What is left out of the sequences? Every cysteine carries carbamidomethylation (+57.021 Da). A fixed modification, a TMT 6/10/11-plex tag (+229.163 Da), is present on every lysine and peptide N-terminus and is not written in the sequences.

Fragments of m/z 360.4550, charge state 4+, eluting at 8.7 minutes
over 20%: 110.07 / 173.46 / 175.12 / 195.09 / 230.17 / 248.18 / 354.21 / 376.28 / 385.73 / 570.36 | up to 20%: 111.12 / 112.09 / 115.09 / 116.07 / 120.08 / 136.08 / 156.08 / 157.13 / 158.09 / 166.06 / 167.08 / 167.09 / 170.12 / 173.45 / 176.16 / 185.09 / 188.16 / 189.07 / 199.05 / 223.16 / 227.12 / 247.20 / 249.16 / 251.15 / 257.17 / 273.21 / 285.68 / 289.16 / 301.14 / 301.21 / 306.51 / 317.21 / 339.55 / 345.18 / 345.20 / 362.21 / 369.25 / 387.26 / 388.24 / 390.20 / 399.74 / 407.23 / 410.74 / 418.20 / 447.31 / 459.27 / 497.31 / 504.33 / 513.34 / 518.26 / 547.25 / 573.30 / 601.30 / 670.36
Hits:
- CQTIHGHK, probability 0.99
PTMs: only the fixed ones
Calculated monoisotopic mass: 1437.7916 Da
Matched intensity: 39%
Bond coverage: 6 of 7
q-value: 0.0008
Neutral mass: 1437.791 Da
Stretches of unproven order: T3-I4
What each peak is: 376.28 (y(1) +K) | 513.34 (y(2) +H) | 257.17 (y(2)(2+)) | 570.36 (y(3) +G) | 285.68 (y(3)(2+)) | 354.21 (y(4)(2+) +H) | 390.20 (b(1) +C) | 518.26 (b(2) +Q) | 601.30 (b(3)-H2O) | 362.21 (a(1)) | 110.07 (imm(H)) | 230.17 (cleaved tag)

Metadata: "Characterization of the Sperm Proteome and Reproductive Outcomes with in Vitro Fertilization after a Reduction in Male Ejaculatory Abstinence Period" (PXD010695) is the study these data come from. The material is from Homo sapiens. Proteins were cut into peptides with trypsin. The mass spectrometer used was Orbitrap Fusion, with HCD as the fragmentation method.